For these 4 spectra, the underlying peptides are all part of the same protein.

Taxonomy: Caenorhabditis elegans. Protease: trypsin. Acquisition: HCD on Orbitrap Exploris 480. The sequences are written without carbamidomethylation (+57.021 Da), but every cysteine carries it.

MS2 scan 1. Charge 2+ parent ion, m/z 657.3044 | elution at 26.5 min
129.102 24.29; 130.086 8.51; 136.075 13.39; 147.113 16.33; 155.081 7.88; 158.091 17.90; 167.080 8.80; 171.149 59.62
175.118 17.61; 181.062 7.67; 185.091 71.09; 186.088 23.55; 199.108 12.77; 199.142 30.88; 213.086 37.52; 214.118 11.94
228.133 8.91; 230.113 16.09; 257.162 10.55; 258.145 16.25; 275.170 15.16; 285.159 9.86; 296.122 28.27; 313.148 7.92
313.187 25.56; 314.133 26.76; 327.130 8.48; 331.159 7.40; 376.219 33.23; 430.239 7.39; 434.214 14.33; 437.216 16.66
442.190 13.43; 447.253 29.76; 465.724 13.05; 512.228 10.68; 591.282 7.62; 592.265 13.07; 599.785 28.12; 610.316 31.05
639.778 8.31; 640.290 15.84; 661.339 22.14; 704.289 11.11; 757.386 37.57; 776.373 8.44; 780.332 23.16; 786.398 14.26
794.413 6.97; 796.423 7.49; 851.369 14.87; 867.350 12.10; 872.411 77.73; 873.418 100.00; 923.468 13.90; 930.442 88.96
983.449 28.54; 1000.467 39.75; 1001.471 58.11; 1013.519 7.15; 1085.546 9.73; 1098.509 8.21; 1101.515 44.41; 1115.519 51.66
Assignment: DPTQDFYATQK
Probability correct: 99%
Labelled peaks: 129.102 is y1-H2O, 130.086 is y1-NH3, 136.075 is immonium Y, 147.113 is y1, 185.091 is a2, 199.108 is internal PT, 213.086 is b2, 230.113 is internal TQ, 258.145 is y2-NH3, 275.170 is y2, 296.122 is b3-H2O, 314.133 is b3, 376.219 is y3, 442.190 is b4, 447.253 is y4, 591.282 is y10-NH3^2, 599.785 is y10^2, 610.316 is y5, 704.289 is b6, 757.386 is y6, 867.350 is b7, 872.411 is y7, 983.449 is y8-NH3, 1000.467 is y8, 1101.515 is y9

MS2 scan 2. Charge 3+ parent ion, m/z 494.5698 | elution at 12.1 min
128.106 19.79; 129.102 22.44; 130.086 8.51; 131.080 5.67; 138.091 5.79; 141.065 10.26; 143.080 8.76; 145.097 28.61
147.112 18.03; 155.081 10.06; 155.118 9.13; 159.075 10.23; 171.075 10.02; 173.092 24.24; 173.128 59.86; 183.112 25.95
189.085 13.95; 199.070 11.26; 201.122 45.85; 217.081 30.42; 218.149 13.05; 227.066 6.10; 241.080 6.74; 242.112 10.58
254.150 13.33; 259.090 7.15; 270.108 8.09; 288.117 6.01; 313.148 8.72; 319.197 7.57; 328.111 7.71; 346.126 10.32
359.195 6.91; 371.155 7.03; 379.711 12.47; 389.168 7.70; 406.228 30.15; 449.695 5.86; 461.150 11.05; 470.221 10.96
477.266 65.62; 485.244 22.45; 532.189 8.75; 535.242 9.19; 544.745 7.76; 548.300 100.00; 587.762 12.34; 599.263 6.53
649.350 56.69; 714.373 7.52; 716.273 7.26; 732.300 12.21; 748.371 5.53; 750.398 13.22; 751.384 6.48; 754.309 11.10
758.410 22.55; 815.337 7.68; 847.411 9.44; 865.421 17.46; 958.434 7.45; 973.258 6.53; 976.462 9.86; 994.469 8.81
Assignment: VTASEEDTTAASTAK
Probability correct: 99%
Labelled peaks: 129.102 is y1-H2O, 130.086 is y1-NH3, 131.080 is internal AS-CO, 141.065 is internal AS-H2O, 143.080 is internal AA, 145.097 is internal TA-CO, 147.112 is y1, 155.081 is internal TA-H2O, 159.075 is internal AS, 171.075 is internal ST-H2O, 173.092 is internal TA, 173.128 is a2, 183.112 is b2-H2O, 189.085 is internal ST, 199.070 is internal SE-H2O, 201.122 is b2, 217.081 is internal SE, 218.149 is y2, 241.080 is internal EE-H2O, 254.150 is b3-H2O, 259.090 is internal EE, 270.108 is internal ASE-H2O, 288.117 is internal ASE, 319.197 is y3, 328.111 is internal SEE-H2O, 346.126 is internal SEE, 359.195 is b4, 389.168 is internal TASE, 406.228 is y4, 461.150 is internal SEED, 470.221 is b5-H2O, 477.266 is y5, 548.300 is y6, 599.263 is b6-H2O, 649.350 is y7, 732.300 is b7, 750.398 is y8, 815.337 is b8-H2O, 847.411 is y9-H2O, 865.421 is y9, 976.462 is y10-H2O, 994.469 is y10

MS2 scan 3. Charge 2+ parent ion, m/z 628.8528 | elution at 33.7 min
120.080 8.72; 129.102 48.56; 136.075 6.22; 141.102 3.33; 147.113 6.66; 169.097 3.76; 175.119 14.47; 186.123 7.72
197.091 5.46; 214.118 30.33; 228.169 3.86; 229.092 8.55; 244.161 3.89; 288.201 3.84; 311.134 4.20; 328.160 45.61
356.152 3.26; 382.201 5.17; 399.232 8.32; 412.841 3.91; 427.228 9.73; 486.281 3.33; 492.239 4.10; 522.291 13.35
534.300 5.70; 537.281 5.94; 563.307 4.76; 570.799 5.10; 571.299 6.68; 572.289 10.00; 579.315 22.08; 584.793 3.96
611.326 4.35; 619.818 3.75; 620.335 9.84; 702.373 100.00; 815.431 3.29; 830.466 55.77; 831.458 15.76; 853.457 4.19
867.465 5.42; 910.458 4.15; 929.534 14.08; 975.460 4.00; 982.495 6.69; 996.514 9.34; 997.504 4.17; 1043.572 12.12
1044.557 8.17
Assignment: VNNVKPIWMR
Probability correct: 99%
Labelled peaks: 175.119 is y1, 186.123 is a2, 197.091 is b2-NH3, 214.118 is b2, 228.169 is internal VK, 229.092 is internal NN, 311.134 is b3-NH3, 328.160 is b3, 399.232 is a4, 427.228 is b4, 492.239 is y3, 522.291 is y8^2, 570.799 is y9-NH3^2, 571.299 is y9-NH3^2+i, 579.315 is y9^2, 620.335 is precursor-NH3^2, 702.373 is y5, 830.466 is y6, 929.534 is y7, 1043.572 is y8

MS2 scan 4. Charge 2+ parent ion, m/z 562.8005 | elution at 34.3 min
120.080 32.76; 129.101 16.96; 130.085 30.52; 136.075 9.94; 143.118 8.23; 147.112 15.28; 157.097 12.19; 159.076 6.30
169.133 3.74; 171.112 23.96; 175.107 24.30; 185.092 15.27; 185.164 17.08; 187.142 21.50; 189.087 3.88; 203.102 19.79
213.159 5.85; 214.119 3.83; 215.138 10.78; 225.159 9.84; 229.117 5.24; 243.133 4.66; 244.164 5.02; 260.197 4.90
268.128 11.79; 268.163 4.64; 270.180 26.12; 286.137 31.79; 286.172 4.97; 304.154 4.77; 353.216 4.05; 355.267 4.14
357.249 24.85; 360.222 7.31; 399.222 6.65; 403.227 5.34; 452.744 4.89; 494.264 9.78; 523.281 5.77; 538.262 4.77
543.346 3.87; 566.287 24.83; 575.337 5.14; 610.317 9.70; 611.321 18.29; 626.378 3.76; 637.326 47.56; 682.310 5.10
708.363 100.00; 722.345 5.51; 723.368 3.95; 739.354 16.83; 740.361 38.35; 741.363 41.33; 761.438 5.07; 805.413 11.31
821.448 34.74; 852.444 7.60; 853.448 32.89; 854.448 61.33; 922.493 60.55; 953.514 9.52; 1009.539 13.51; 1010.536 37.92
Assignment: TTTLAAYVER
Probability correct: 99%
Labelled peaks: 136.075 is immonium Y, 175.107 is a2, 185.092 is b2-H2O, 203.102 is b2, 268.163 is internal TLA-H2O, 286.137 is b3-H2O, 286.172 is internal TLA, 399.222 is b4-H2O, 403.227 is y3, 452.744 is y8-H2O^2, 566.287 is y4, 637.326 is y5, 708.363 is y6, 922.493 is y8

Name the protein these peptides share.
Endoplasmin homolog (enpl-1, Q22235).

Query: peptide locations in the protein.
VNNVKPIWMR (315-324), TTTLAAYVER (498-507), DPTQDFYATQK (649-659), VTASEEDTTAASTAK (678-692).

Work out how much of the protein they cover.
46 of 760 residues covered (6%).